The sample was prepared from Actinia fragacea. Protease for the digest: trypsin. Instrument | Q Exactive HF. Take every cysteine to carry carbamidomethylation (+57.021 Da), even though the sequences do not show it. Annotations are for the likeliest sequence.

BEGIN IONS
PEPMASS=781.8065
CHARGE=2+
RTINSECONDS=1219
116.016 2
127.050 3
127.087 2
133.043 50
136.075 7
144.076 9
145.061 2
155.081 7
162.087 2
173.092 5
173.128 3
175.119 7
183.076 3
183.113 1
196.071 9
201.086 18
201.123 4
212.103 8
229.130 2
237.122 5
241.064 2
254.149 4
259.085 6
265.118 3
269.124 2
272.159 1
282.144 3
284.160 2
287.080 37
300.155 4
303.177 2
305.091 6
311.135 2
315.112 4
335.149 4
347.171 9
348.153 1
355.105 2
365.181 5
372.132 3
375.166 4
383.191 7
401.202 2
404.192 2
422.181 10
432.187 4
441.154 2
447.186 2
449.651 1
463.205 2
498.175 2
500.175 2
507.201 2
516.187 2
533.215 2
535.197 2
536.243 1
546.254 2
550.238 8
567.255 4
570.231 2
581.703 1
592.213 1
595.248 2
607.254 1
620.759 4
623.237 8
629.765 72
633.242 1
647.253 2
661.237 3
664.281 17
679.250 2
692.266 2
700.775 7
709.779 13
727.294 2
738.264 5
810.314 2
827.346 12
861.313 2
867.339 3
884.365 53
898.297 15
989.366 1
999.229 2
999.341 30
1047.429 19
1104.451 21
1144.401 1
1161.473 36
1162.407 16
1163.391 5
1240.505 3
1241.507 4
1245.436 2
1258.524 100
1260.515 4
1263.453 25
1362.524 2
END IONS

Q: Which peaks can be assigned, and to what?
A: 175.119 y1, 303.177 y2, 463.205 y3, 623.237 y4, 738.264 y5, 898.297 y6, 449.651 y6^2, 999.341 y7, 500.175 y7^2, 1162.407 y8, 581.703 y8^2, 1263.453 y9, 1362.524 y10, 201.086 b2, 300.155 b3, 401.202 b4, 1144.401 y8-H2O, 1245.436 y9-H2O, 183.076 b2-H2O, 282.144 b3-H2O, 383.191 b4-H2O, 546.254 b5-H2O, 173.092 a2, 272.159 a3, 133.043 imm. C(cam), 136.075 imm. Y

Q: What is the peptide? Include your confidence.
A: EAVTYTCDCCQR
Probability correct: 0.99

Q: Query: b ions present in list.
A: b2, b3 and b4.

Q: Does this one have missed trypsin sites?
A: No, none.

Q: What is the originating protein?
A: Short-chain dehydrogenase/reductase 3 (LOC116298163, A0A6P8I4L1, Actinia tenebrosa), residues 87 to 98.